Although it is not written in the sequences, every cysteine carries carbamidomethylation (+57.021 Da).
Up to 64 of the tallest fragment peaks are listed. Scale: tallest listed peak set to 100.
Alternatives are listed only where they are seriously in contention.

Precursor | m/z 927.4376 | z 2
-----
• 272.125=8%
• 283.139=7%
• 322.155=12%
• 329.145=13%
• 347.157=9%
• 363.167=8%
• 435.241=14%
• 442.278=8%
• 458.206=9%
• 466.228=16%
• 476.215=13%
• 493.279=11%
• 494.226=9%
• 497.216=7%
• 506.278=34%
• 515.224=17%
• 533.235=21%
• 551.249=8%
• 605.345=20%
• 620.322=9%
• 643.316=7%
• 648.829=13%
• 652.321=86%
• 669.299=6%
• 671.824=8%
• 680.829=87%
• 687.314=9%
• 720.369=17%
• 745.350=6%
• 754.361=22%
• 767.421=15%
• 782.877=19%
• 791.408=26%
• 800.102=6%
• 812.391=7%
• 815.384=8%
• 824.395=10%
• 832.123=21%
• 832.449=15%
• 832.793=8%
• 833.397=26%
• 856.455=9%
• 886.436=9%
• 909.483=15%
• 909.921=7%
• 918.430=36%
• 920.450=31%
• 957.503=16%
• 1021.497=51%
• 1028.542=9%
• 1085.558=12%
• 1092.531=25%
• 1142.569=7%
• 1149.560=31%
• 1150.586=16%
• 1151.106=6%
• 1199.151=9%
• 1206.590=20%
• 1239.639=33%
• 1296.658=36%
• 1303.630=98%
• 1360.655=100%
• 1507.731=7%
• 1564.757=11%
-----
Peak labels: y2 = 322.155 | y3 = 435.241 | y4 = 506.278 | y5 = 605.345 | y6 = 720.369 | y7 = 791.408 | y8 = 920.450 | y9 = 1021.497 | y10 = 1092.531 | y11 = 1149.560 | y12 = 1206.590 | y13 = 1303.630 | y13^2+ = 652.321 | y14 = 1360.655 | y14^2+ = 680.829 | y15 = 1507.731 | y15^2+ = 754.361 | y16 = 1564.757 | y16^2+ = 782.877 | y17^2+ = 833.397 | b4 = 347.157 | b5 = 494.226 | b6 = 551.249 | y4-64 = 442.278 | y8-64 = 856.455 | y9-64 = 957.503 | y10-64 = 1028.542 | y11-64 = 1085.558 | y13-64 = 1239.639 | y13-64^2+ = 620.322 | y13-18^2+ = 643.316 | y14-64 = 1296.658 | y14-64^2+ = 648.829 | y14-18^2+ = 671.824 | y15-18^2+ = 745.350 | y17-18^2+ = 824.395 | b3-18 = 272.125 | b4-18 = 329.145 | b5-18 = 476.215 | b6-18 = 533.235 | b8-18 = 687.314 | b10-18 = 815.384 | a5 = 466.228 | p-18^2+ = 918.430 | PGGA internal = 283.139 | TGFG internal = 363.167
Potential peptides:
#1 TSTGFGPGGATEADVALM[+15.9949]R (0.99)
Monoisotopic mass: 1852.8625 Da; Explained intensity: 85%; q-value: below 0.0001; Protein: Deoxyribose-phosphate aldolase (deoC, Q1D0G6); Position in protein: 159-177; Species: Myxococcus xanthus; Neutral mass: 1852.861 Da; Stretches of unproven order: T1-S2, M18-R19

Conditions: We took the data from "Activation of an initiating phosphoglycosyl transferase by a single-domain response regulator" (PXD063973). The sample was obtained from Myxococcus xanthus DK 1622. Recorded for this sample: strain: DK1622 background; material: cells. Protease: trypsin. Fragmentation by HCD; spectra measured on Orbitrap Exploris 480.